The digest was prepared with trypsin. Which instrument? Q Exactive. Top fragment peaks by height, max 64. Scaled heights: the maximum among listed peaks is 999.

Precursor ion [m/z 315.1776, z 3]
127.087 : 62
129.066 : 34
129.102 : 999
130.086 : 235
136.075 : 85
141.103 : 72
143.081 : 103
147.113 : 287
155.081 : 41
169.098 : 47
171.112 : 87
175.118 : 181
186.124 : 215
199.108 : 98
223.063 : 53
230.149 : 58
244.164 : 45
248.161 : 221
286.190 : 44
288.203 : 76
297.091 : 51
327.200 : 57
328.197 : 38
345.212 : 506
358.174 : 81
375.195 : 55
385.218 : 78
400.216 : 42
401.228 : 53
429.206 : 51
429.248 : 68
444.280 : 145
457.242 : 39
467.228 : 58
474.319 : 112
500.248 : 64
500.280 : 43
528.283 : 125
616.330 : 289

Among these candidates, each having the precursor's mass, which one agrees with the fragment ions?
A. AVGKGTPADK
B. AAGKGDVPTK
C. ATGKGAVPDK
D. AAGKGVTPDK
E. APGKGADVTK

B fits best. Matches among the b and y ions: 2 for A, 10 for B, 1 for C, 6 for D and 3 for E.

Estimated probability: 99%
Fragment annotation:
147.113  y1
248.161  y2
345.212  y3
444.280  y4
616.330  y6
401.228  y8(2+)
143.081  b2
328.197  b4
385.218  b5
500.248  b6
129.102  y1-H2O
130.086  y1-NH3
230.149  y2-H2O
327.200  y3-H2O
129.066  int AG
171.112  int PT-CO
186.124  int GK
199.108  int PT
358.174  int GKGD
400.216  int KGDV